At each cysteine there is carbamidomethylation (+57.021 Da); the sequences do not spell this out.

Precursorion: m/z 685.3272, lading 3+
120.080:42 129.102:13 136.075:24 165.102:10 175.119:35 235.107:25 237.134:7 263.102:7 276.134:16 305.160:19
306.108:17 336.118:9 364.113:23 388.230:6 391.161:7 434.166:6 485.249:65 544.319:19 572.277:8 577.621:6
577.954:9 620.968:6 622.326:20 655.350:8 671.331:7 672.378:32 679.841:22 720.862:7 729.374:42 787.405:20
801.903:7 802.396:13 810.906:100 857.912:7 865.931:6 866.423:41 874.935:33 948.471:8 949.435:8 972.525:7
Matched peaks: y(1) +R = 175.119, y(3) +NV = 388.230, y(5) +GV = 544.319, y(6) +Q = 672.378, y(7) +D = 787.405, y(9) +GK = 972.525, y(11)(2+) +RD = 622.326, y(12)(2+) +D = 679.841, y(13)(2+) +V = 729.374, y(14)(2+) +Y = 810.906, y(15)(2+) +Q = 874.935, y(16)(2+) +F = 948.471, b(2) +(+43.01)-DF = 306.108, b(3) +Q = 434.166, y(6)-17 = 655.350, y(12)-17(2+) = 671.331, y(13)-17(2+) = 720.862, y(14)-18(2+) = 801.903, y(14)-17(2+) = 802.396, y(15)-18(2+) = 865.931, y(15)-17(2+) = 866.423, int FQ = 276.134, Imm-F = 120.080, Imm-Y = 136.075
Shortlist:
1. (+43.01)-DFQYVDRDGKDQGVNVR (prob. 99%)
Modifications: carbamylation on the N-terminus
Share of listed intensity explained: 70%
Cleavages seen: 12 of 16
Order not fixed by the main ion series: R7-D8, G9-K10, G13-V14, N15-V16

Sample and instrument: In terms of species, the sample is from Homo sapiens. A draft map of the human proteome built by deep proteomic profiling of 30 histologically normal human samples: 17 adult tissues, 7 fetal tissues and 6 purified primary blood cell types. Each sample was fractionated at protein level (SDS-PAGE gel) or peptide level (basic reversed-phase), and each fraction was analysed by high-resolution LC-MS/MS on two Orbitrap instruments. Recorded for this sample: clinical group: histologically normal; time: fetal; material: testis; extract: basic reversed-phase peptide fractionation; method: basic reversed-phase fractionation, LTQ Orbitrap Elite; fraction: 10. Peptides were generated by digestion with trypsin. Fragmentation technique: HCD.